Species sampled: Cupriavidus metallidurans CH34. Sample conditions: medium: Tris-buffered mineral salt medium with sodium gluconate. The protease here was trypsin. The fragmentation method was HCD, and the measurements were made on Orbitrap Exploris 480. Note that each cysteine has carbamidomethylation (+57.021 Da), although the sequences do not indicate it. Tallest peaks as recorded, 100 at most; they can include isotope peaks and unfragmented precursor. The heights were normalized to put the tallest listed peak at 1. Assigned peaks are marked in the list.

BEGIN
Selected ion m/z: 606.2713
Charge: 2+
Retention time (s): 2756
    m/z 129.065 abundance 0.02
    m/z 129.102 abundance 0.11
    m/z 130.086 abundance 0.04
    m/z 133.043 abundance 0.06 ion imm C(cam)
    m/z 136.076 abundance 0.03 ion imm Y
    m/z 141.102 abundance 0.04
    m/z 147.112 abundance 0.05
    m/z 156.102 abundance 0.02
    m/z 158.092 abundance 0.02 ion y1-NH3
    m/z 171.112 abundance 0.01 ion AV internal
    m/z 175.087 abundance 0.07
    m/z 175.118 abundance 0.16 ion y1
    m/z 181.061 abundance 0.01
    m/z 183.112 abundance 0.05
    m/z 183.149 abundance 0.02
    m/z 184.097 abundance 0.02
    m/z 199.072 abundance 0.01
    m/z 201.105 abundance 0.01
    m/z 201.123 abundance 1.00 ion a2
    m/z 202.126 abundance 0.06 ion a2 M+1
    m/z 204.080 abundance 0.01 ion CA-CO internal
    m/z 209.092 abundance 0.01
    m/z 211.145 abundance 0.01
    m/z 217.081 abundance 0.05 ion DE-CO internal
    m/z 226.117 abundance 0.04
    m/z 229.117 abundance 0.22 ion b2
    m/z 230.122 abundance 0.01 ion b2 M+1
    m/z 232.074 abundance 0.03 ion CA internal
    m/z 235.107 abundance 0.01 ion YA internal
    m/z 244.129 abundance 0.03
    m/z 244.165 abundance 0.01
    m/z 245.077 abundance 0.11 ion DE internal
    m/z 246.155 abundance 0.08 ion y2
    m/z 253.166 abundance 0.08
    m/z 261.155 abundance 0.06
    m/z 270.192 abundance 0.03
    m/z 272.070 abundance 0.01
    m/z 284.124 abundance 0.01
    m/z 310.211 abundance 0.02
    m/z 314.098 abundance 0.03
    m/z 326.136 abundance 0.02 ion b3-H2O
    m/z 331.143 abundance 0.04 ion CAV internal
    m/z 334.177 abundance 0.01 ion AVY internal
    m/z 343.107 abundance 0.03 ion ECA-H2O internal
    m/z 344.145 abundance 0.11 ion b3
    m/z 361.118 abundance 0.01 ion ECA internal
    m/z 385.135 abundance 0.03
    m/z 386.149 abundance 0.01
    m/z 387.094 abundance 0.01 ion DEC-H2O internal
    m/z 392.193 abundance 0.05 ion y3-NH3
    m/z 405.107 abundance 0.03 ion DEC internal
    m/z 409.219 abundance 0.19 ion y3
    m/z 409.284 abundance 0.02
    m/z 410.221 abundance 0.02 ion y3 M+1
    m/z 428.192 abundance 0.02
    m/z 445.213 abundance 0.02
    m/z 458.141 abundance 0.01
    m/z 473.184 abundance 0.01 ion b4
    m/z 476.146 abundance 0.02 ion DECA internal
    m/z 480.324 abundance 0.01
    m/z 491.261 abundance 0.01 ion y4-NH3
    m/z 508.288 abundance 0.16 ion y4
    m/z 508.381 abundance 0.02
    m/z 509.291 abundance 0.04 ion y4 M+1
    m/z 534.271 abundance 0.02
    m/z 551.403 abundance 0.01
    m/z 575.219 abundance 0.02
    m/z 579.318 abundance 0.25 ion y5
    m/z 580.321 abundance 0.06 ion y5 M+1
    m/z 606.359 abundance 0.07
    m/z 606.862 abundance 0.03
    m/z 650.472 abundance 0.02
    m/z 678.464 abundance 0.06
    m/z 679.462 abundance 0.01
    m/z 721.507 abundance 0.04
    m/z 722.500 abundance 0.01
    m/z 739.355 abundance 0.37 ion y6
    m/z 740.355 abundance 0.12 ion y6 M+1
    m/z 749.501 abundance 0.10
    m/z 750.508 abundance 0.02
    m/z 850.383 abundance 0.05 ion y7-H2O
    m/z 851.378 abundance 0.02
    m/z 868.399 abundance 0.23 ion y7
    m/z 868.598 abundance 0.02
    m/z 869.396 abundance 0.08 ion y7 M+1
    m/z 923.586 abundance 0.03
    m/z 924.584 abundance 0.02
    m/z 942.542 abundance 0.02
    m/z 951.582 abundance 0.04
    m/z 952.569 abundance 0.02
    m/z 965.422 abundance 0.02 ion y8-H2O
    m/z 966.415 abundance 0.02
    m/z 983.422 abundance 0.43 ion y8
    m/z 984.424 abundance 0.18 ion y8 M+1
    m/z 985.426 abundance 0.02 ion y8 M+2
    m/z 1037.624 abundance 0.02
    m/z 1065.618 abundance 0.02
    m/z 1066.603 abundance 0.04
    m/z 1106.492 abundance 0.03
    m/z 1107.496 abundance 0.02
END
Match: DLDECAVYAR
Certainty: 99%
Mods: only the fixed ones | Theoretical neutral mass: 1210.5288 Da | Explained intensity: 72% | Bonds covered: 8 of 9 | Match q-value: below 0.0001 | Protein: 4-hydroxy-tetrahydrodipicolinate reductase (dapB, Q1LJ29) | Organism: Cupriavidus metallidurans